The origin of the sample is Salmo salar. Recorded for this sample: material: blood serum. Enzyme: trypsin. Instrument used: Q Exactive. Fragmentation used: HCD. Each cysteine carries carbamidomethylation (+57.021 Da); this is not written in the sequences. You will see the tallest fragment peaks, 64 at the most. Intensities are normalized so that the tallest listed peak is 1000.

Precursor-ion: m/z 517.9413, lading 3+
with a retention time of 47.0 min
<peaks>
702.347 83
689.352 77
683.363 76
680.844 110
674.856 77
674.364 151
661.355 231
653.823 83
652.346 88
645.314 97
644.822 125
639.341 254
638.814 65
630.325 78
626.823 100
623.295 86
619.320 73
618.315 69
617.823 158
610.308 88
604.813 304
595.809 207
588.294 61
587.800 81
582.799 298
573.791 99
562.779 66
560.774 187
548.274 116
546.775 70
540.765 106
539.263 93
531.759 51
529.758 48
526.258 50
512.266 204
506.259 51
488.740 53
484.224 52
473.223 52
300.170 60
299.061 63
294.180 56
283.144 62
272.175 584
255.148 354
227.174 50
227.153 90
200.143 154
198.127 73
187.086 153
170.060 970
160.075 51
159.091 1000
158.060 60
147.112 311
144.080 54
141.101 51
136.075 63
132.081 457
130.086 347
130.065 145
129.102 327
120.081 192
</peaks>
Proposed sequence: WILTPTALGEVSVK, carrying a calcium ion in place of two protons (+37.947 Da) at an undetermined site - 35%; or other - 65%
Peak assignments: y1-H2O+ = 129.102 | y1-NH3+ = 130.086 | y1+ = 147.112 | immonium W = 159.091 | a2+ = 272.175 | b2+ = 300.170 | prec-NH3+++ = 512.266 | y12-H2O++ = 617.823 | y12-NH3++ = 618.315 | y12++ = 626.823 | y13-H2O++ = 674.364 | y13-NH3++ = 674.856 | y13++ = 683.363